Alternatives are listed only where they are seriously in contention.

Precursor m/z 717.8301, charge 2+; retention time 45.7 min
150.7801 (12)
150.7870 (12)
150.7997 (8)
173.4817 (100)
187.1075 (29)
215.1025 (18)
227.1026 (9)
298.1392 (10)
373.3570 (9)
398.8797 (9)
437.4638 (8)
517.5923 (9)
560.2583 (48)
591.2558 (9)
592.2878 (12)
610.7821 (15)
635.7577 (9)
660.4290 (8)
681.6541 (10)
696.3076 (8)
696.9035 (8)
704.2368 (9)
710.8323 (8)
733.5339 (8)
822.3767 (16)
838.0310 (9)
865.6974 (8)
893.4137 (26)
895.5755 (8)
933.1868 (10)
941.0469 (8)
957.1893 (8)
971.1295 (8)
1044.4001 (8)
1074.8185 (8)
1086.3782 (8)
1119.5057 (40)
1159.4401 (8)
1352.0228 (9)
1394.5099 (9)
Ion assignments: 592.29 -> y5; 822.38 -> y7 +TE; 893.41 -> y8 +A; 1119.51 -> y10 +PE; 560.26 -> y10++; 610.78 -> y11++ +T; 215.10 -> b2 +DV; 298.14 -> b3-H2O; 187.11 -> a2
Rank 1: DVTPEATEAVC(cam)SR (fairly high, 90%)
Precursor error: -0.0 ppm | Share of listed intensity explained: 37% | Neutral mass: 1433.646 Da

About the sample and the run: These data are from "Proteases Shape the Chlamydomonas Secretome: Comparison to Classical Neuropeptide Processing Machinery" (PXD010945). This one is from Chlamydomonas reinhardtii. Conditions of this sample: material: soluble secretome of mating gametes; extract: SDS-PAGE gel slice, tryptic digest. Digestion enzyme: trypsin. The instrument was Orbitrap Fusion, and the fragmentation method was HCD.